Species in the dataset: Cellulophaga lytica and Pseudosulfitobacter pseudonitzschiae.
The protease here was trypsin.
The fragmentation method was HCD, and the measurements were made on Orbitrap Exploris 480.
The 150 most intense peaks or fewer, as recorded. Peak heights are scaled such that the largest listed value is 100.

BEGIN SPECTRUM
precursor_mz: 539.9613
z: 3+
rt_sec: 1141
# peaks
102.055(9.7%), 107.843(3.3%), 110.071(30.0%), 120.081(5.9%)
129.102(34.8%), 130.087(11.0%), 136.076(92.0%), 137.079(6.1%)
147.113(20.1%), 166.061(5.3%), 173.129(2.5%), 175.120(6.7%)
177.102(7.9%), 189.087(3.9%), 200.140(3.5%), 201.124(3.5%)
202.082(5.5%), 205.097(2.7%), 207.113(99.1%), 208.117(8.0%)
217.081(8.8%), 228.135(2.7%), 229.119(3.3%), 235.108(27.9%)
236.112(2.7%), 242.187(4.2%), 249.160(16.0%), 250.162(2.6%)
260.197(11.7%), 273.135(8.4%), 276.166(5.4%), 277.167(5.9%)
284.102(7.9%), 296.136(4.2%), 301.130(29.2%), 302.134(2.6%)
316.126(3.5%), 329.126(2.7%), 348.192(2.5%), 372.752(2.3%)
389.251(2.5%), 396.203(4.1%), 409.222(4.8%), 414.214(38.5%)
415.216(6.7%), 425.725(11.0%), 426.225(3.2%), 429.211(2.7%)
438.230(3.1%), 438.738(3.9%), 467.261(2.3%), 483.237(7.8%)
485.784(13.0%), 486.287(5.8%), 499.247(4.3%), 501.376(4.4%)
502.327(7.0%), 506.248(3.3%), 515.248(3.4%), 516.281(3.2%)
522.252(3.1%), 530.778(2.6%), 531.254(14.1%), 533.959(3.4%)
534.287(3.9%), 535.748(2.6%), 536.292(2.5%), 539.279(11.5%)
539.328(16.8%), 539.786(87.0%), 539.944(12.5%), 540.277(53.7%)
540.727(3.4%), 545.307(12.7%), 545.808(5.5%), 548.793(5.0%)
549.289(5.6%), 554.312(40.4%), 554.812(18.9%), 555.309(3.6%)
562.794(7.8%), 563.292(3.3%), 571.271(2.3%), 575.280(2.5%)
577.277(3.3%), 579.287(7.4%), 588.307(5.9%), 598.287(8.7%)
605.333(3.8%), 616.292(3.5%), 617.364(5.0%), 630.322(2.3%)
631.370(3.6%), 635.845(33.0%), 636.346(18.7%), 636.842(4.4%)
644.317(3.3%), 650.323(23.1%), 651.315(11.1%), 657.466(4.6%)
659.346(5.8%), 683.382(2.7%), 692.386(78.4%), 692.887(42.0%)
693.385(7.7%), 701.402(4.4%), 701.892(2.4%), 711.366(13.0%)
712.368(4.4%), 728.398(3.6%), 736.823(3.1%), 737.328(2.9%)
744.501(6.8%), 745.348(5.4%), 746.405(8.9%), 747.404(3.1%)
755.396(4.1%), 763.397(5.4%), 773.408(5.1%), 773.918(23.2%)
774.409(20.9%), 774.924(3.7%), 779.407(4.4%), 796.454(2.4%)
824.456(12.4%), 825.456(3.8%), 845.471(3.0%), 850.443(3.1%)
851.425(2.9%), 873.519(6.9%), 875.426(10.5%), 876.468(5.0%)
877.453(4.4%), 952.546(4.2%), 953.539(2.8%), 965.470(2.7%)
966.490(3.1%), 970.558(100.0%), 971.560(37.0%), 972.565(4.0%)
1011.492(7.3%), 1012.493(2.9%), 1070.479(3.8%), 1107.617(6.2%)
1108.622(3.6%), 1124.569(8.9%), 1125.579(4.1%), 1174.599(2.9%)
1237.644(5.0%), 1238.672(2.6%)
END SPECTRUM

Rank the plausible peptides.
1. AYIYHPNKEEILK: secure, 99%

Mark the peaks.
102.055	Imm-E
110.071	Imm-H
129.102	y_1-H2O
130.087	y_1-NH3
136.076	Imm-Y
137.079	Imm-Y M+1
147.113	y_1
207.113	a_2
208.117	a_2 M+1
235.108	b_2
236.112	b_2 M+1
242.187	y_2-H2O
260.197	y_2
273.135	internal YH-CO
301.130	internal YH
302.134	internal YH M+1
348.192	b_3
414.214	internal IYH
415.216	internal IYH M+1
485.784	y_8^2
486.287	y_8^2 M+1
502.327	y_4
516.281	y_12^3
533.959	precursor-H2O^3
534.287	precursor-NH3^3
545.307	y_9-H2O^2
545.808	y_9-H2O^2 M+1
554.312	y_9^2
554.812	y_9^2 M+1
577.277	internal YIYH
598.287	internal PNKEE
631.370	y_5
635.845	y_10^2
636.346	y_10^2 M+1
683.382	y_11-H2O^2
692.386	y_11^2
692.887	y_11^2 M+1
693.385	y_11^2 M+2
711.366	internal PNKEEI
712.368	internal PNKEEI M+1
773.918	y_12^2
952.546	y_8-H2O
970.558	y_8
971.560	y_8 M+1
972.565	y_8 M+2
1107.617	y_9
1108.622	y_9 M+1